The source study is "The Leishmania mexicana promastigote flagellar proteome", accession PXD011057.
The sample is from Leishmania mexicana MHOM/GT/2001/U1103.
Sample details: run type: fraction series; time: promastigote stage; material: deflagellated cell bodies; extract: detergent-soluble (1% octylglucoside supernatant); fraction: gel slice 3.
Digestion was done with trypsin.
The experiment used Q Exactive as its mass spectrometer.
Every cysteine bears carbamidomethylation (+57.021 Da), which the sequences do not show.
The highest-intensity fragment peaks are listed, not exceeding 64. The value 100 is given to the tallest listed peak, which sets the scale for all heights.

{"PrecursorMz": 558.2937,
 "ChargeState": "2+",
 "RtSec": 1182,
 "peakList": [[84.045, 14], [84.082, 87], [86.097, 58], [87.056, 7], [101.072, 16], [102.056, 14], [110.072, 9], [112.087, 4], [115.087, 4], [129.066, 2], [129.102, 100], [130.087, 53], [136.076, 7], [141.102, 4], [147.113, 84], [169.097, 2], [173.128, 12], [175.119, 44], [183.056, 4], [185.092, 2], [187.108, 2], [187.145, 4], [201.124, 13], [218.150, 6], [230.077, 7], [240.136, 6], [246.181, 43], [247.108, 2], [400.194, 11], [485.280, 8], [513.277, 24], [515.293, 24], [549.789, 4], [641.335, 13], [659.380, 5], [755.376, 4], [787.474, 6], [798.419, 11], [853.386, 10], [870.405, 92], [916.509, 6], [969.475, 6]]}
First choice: RDQIQNDVK
Match confidence: 0.99
Molecular formula: C45H78N16O17
Intensity explained: 77%
Source protein: Intraflagellar transport protein-like protein (LMXM_22_1370, E9AVW9)
Position in protein: 354-362
Order taken from the database: R1-Q3
Identified fragments: y1-H2O at 129.102, b7 at 870.405, K-NH3 immonium at 84.082, y1 at 147.113, L/I immonium at 86.097, y1-NH3 at 130.087, y2 at 246.181, b4 at 513.277, Q immonium at 101.072, Q-NH3 immonium at 84.045, b5 at 641.335, b3 at 400.194, b7-NH3 at 853.386, a4 at 485.280, internal ND at 230.077, N immonium at 87.056, b8 at 969.475, R-NH3 immonium at 112.087, b6 at 755.376